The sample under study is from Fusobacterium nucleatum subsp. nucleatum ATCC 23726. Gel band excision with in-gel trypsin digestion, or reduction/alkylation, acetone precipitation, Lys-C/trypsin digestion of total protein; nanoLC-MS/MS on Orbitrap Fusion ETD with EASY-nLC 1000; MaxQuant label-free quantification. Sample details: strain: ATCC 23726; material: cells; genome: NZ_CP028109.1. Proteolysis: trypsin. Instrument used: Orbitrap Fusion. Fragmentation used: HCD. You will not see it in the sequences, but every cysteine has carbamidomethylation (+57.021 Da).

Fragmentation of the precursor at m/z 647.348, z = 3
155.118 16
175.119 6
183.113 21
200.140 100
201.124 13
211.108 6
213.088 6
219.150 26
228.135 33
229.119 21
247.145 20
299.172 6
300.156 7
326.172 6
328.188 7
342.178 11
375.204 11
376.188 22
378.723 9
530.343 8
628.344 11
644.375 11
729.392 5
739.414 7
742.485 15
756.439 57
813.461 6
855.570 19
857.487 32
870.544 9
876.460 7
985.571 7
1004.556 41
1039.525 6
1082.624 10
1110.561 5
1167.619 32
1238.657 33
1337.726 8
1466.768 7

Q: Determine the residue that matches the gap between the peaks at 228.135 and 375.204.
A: The match is phenylalanine (F): gap 147.069, residue mass 147.068.

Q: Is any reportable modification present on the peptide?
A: No, nothing to report.

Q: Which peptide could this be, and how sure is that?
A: NIFVEVAYFTPENIRK - 0.99

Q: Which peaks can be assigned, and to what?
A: 530.34 y4, 756.44 y6, 378.72 y6(2+), 857.49 y7, 1004.56 y8, 1167.62 y9, 1238.66 y10, 1337.73 y11, 1466.77 y12, 228.14 b2, 375.20 b3, 739.41 y6-17, 211.11 b2-17, 200.14 a2, 201.12 int(VE-28), 219.15 int(FV-28), 229.12 int(VE), 247.15 int(FV), 300.16 int(EVA), 328.19 int(VEV), 376.19 int(FVE)

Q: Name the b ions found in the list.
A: b2 and b3.

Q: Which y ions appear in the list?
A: y4, y6, y7, y8, y9, y10, y11 and y12.

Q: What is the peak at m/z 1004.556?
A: What appears at m/z 1004.556 is y8, namely the last 8 residues (FTPENIRK), charge 1+.